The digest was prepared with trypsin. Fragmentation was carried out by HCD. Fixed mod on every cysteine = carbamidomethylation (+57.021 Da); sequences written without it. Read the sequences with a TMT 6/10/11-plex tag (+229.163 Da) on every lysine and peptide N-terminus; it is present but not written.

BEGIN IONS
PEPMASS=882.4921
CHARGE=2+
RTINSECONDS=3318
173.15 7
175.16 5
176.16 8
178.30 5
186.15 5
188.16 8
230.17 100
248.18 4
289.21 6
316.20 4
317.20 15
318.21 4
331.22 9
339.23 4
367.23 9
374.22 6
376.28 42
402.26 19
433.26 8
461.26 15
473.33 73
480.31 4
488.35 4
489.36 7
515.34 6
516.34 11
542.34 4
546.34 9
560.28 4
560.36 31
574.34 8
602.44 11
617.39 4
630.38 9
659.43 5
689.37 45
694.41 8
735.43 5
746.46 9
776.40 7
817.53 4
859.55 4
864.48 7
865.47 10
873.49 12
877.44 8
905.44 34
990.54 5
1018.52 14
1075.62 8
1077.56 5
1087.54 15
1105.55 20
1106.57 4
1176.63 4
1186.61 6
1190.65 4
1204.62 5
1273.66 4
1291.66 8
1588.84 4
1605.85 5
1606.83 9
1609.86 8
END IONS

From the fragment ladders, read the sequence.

The neutral mass is 1762.970 Da for the 2+ precursor at m/z 882.4921.

y ions read from the C-terminal end; the starting point is water plus a proton (19.018):
y1 376.28: +357.26 = K(+229.16)
y2 473.33: +97.05 = P
y3 560.36: +87.03 = S
y4 659.43: +99.07 = V
y5 746.46: +87.03 = S
y6 859.55: +113.09 = L/I
y8 1075.62: +216.07 = perhaps D + T, or E + S (order unknown)
y9 1190.65: +115.03 = D
From the last y ion to the whole peptide (MH+): 573.33 = an unread stretch

For the b series, read from the N-terminus and start from a proton (1.007):
b1 317.20: +316.19 = S with the terminal +229.16
b2 374.22: +57.02 = G
b3 461.26: +87.04 = S
b4 574.34: +113.08 = L/I
b5 689.37: +115.03 = D
b6 776.40: +87.03 = S
b7 905.44: +129.04 = E
b8 1018.52: +113.08 = L/I
b9 1105.55: +87.03 = S
b10 1204.62: +99.07 = V
b11 1291.66: +87.04 = S
How far from the last b ion to MH+ minus water? 454.31 = perhaps K(+229.16) + P (order unknown)

This spectrum was matched to SGSLDSELSVSPK, which has a computed mass of 1762.972 Da. The steps do not tell L from I, so the letters chosen there are not shown by the ladders.

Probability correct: 99%
Marked peaks: 230.17 tag ion; 289.21 a1+; 317.20 b1+; 374.22 b2+; 376.28 y1+; 433.26 a3+; 461.26 b3+; 473.33 y2+; 542.34 y3-H2O+; 546.34 a4+; 560.36 y3+; 574.34 b4+; 659.43 y4+; 689.37 b5+; 746.46 y5+; 776.40 b6+; 859.55 y6+; 873.49 prec-H2O++; 877.44 a7+; 905.44 b7+; 1018.52 b8+; 1075.62 y8+; 1077.56 a9+; 1087.54 b9-H2O+; 1105.55 b9+; 1176.63 a10+; 1186.61 b10-H2O+; 1190.65 y9+; 1204.62 b10+; 1273.66 b11-H2O+; 1291.66 b11+